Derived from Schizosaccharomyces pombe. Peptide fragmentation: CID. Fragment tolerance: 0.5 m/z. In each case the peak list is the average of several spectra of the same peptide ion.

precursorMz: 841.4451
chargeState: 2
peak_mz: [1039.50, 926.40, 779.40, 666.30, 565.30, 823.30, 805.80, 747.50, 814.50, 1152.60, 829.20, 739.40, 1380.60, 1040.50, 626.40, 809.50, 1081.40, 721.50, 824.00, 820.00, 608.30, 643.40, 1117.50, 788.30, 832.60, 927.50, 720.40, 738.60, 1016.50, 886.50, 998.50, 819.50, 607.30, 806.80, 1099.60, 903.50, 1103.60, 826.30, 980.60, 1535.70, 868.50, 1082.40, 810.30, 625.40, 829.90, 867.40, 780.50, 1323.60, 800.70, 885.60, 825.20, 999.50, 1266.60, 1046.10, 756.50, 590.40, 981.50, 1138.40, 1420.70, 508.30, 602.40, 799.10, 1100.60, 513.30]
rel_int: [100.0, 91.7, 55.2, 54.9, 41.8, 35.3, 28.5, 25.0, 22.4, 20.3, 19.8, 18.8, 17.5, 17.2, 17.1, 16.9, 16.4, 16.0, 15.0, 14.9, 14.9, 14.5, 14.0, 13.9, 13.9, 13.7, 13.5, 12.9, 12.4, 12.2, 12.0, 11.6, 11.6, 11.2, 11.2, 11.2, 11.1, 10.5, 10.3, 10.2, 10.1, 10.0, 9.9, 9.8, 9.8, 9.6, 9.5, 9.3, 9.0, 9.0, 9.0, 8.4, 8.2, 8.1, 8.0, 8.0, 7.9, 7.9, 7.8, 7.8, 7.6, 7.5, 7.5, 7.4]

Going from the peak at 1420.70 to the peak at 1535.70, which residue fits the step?
A difference of 115.00 is observed; it matches aspartate (D), residue mass 115.03.

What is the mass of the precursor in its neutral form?
Subtract 1.00728 from the m/z and multiply the result by 2: 1680.876 Da.

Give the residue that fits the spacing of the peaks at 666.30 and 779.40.
The residue matching the gap of 113.10 is leucine or isoleucine (L/I), residue mass 113.08.

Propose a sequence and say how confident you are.
1. STLGGNILFLTGM[Oxidation]VDK (confidence 99%)

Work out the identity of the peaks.
y4 at 508.30 | b6-17 at 513.30 | y5 at 565.30 | b7-18 at 625.40 | b7 at 643.40 | y6 at 666.30 | b8-17 at 739.40 | y14^2 at 747.50 | b8 at 756.50 | y7 at 779.40 | y7 M+1 at 780.50 | p-18^2 at 832.60 | b9-17 at 886.50 | b9 at 903.50 | y8 at 926.40 | y8 M+1 at 927.50 | b10-18 at 998.50 | b10 at 1016.50 | y9 at 1039.50 | y9 M+1 at 1040.50 | b11-18 at 1099.60 | b11 at 1117.50 | y10 at 1152.60 | y11 at 1266.60 | y12 at 1323.60 | y13 at 1380.60 | b14 at 1420.70 | b15 at 1535.70

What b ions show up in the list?
b7, b8, b9, b10, b11, b14 and b15.

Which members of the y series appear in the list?
y4, y5, y6, y7, y8, y9, y10, y11, y12, y13 and y14.

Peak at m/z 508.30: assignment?
The m/z 508.30 peak is y4, meaning the last 4 residues (MVDK), charge 1+.

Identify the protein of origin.
Eukaryotic peptide chain release factor GTP-binding subunit (sup35, O74718), residues 252 to 267.